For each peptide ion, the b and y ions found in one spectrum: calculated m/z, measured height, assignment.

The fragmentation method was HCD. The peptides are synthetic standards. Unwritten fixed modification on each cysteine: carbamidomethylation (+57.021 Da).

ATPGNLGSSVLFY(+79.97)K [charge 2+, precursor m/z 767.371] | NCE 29
	147.113 2 (y1)
	173.092 3 (b2)
	390.142 8 (y2)
	537.211 6 (y3)
	650.295 8 (y4)
	681.329 100 (y12++)
	731.853 3 (y13++)
	749.363 4 (y5)
	836.395 3 (y6)
	923.427 5 (y7)
	980.449 21 (y8)
	1093.533 6 (y9)
	1207.576 6 (y10)
	1264.597 4 (y11)
	1361.650 7 (y12)

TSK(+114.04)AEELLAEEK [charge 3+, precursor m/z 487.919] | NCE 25
	147.113 4 (y1)
	189.087 8 (b2)
	238.621 2 (y4++)
	276.155 17 (y2)
	295.163 17 (y5++)
	316.156 3 (b5++)
	351.705 7 (y6++)
	380.677 10 (b6++)
	405.198 12 (y3)
	431.225 4 (b3)
	437.219 8 (b7++)
	476.235 100 (y4)
	493.761 3 (b8++)
	502.262 3 (b4)
	589.319 95 (y5)
	631.305 10 (b5)
	637.335 12 (y10++)
	680.851 7 (y11++)
	702.403 28 (y6)
	760.347 42 (b6)
	831.446 13 (y7)
	873.431 36 (b7)
	960.488 3 (y8)
	986.515 2 (b8)
	1031.526 2 (y9)

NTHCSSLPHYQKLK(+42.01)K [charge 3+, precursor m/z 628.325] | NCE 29
	147.113 20 (y1)
	216.098 12 (b2)
	317.218 22 (y2)
	353.157 17 (b3)
	425.263 3 (y6++)
	430.302 12 (y3)
	493.793 10 (y7++)
	513.187 4 (b4)
	517.727 19 (b9++)
	542.319 52 (y8++)
	558.397 9 (y4)
	599.259 4 (b10++)
	642.377 9 (y10++)
	685.893 39 (y11++)
	687.252 4 (b6)
	727.336 3 (b12++)
	765.909 100 (y12++)
	800.336 17 (b7)
	834.438 48 (y13++)
	849.519 41 (y6)
	986.578 10 (y7)
	1083.631 23 (y8)